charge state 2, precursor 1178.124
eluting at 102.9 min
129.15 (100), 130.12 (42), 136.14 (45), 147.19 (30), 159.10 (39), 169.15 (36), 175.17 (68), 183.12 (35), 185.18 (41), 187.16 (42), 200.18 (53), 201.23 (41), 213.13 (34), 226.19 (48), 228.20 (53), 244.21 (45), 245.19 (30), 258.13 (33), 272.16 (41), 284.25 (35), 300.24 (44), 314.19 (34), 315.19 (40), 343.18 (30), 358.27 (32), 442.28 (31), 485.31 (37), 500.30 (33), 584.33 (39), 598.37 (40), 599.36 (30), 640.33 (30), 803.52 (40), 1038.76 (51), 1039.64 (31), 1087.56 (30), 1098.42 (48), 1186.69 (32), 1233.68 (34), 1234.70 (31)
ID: GAGEIGIVGSASAVVNAVYHATGVR (high)
Mods: none
Formula: C102H167N31O33
Explained intensity: 29%
Cleavages seen: 9 of 24
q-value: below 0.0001
Species: Mycolicibacterium smegmatis
Measured neutral mass: 2354.233 Da
Stretches of unproven order: G1-A2, G3-E4, I5-G6, V8-V14, N16-V18, H20-V24
Assignments: 175.17 -> y1 | 640.33 -> y6 | 803.52 -> y7 | 1087.56 -> y10 | 1186.69 -> y11 | 129.15 -> b2 | 315.19 -> b4 | 485.31 -> b6 | 598.37 -> b7 | 136.14 -> imm Y

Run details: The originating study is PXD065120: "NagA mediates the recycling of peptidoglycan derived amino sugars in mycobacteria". The analysed material came from Mycolicibacterium smegmatis. Whole-cell proteomics of Mycobacterium smegmatis wild type and a nagA deletion mutant grown in 7H9 medium to mid-exponential phase. The study asks how loss of the GlcNAc-6-P deacetylase NagA changes cell wall related protein abundance. Experimental condition: material: whole cells; medium: Middlebrook 7H9; time: mid-exponential phase (OD600 0.8); genotype: nagA deletion mutant. Enzyme: trypsin. For these measurements the instrument was Orbitrap Fusion. Fragment m/z values are accurate only to about 0.5.